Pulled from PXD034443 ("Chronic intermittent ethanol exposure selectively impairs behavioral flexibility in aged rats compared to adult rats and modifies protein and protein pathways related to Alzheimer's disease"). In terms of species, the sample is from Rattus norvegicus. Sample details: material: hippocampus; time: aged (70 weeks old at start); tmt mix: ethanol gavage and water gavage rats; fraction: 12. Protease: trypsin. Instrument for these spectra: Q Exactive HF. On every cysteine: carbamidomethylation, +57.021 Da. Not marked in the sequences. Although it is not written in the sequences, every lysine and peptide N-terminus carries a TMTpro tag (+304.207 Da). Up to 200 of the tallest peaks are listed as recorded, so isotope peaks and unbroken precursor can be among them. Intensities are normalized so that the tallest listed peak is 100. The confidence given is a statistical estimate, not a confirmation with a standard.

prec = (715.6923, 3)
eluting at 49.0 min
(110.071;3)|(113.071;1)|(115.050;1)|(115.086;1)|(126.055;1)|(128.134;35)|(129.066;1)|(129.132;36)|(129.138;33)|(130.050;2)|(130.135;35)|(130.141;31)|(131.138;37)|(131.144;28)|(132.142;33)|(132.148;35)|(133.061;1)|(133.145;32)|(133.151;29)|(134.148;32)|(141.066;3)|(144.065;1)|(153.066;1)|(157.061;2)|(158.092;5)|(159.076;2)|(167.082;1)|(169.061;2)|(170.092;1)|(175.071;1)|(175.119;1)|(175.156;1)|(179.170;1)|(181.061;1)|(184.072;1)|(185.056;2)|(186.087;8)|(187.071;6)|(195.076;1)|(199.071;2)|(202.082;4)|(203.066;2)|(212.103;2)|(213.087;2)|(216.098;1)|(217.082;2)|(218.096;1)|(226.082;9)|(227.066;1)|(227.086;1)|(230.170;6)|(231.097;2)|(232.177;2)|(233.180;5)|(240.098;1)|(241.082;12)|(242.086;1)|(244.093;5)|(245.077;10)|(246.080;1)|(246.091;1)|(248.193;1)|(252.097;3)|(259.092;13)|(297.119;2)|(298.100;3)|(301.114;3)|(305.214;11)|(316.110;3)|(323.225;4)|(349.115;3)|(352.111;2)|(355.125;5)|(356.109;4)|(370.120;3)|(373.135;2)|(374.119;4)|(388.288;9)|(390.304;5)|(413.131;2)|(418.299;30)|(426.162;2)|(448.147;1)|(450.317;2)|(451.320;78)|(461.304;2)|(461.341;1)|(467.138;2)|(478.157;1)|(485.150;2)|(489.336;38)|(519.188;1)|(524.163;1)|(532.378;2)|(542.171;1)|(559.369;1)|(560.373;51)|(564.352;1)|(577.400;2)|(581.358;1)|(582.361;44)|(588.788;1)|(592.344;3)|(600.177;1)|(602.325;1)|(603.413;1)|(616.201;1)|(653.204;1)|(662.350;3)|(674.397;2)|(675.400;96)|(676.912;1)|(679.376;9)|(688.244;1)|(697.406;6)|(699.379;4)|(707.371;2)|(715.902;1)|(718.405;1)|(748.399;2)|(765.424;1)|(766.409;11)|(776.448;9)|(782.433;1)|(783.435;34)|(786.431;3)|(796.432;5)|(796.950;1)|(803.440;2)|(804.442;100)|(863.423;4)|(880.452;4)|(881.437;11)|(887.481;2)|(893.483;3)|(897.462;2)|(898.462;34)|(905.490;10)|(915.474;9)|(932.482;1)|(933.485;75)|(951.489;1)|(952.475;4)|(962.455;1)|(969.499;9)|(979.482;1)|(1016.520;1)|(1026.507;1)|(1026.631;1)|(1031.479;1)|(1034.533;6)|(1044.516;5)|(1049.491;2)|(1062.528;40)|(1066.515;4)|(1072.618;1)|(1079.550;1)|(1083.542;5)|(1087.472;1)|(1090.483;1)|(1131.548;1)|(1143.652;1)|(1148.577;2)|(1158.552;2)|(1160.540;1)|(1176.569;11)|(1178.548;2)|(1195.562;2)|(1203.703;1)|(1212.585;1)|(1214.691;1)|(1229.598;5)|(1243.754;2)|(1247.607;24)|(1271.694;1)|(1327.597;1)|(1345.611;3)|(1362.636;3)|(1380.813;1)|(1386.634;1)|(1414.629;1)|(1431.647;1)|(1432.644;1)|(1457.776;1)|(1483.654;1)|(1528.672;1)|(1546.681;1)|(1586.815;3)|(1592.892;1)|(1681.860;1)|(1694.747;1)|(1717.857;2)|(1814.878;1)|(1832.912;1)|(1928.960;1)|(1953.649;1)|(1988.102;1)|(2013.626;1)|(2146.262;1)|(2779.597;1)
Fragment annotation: 451.320 y1 | 582.361 y2 | 783.435 y4 | 898.462 y5 | 969.499 y6 | 1083.542 y7 | 1212.585 y8 | 418.299 b1 | 489.336 b2 | 560.373 b3 | 675.400 b4 | 804.442 b5 | 933.485 b6 | 1062.528 b7 | 1176.569 b8 | 1247.607 b9 | 1362.636 b10 | 1694.747 b13 | 564.352 y2-H2O | 679.376 y3-NH3 | 765.424 y4-H2O | 766.409 y4-NH3 | 880.452 y5-H2O | 881.437 y5-NH3 | 951.489 y6-H2O | 952.475 y6-NH3 | 1066.515 y7-NH3 | 1195.562 y8-NH3 | 786.431 b5-H2O | 915.474 b6-H2O | 1044.516 b7-H2O | 1158.552 b8-H2O | 1229.598 b9-H2O | 1345.611 b10-NH3 | 1431.647 b11-H2O | 1432.644 b11-NH3 | 1546.681 b12-NH3 | 390.304 a1 | 461.341 a2 | 532.378 a3 | 776.448 a5 | 905.490 a6 | 1034.533 a7 | 1148.577 a8 | 158.092 NA-CO internal | 159.076 AD-CO internal | 175.071 DS-CO internal | 184.072 SN-H2O internal | 185.056 DS-H2O internal | 186.087 NA internal | 187.071 AD internal | 202.082 SN internal | 203.066 DS internal | 216.098 EN-CO internal | 217.082 DE-CO internal | 218.096 NM-CO internal | 226.082 EN-H2O internal | 227.066 DE-H2O internal | 231.097 EE-CO internal | 241.082 EE-H2O internal | 244.093 EN internal | 245.077 DE internal | 246.091 NM internal | 259.092 EE internal | 301.114 NAD internal | 355.125 EEN-H2O internal | 356.109 DEE-H2O internal | 373.135 EEN internal | 374.119 DEE internal | 448.147 DSNM internal | 305.214 whole tag | 128.134 tag reporter | 129.132 tag reporter | 129.138 tag reporter | 130.135 tag reporter | 130.141 tag reporter | 131.138 tag reporter | 131.144 tag reporter | 132.142 tag reporter | 132.148 tag reporter | 133.145 tag reporter | 133.151 tag reporter | 134.148 tag reporter | 227.086 EN-H2O internal 13C | 242.086 EE-H2O internal 13C | 246.080 DE internal 13C
ID: LAADEEENADSNMK
Certainty: confident, 99%
Lower-ranked matches: none in contention
Share of listed intensity explained: 88%
Bonds covered: 12 of 13
From protein: Transferrin receptor protein 1 (Tfrc, Q99376)
Precursor neutral mass: 2144.055 Da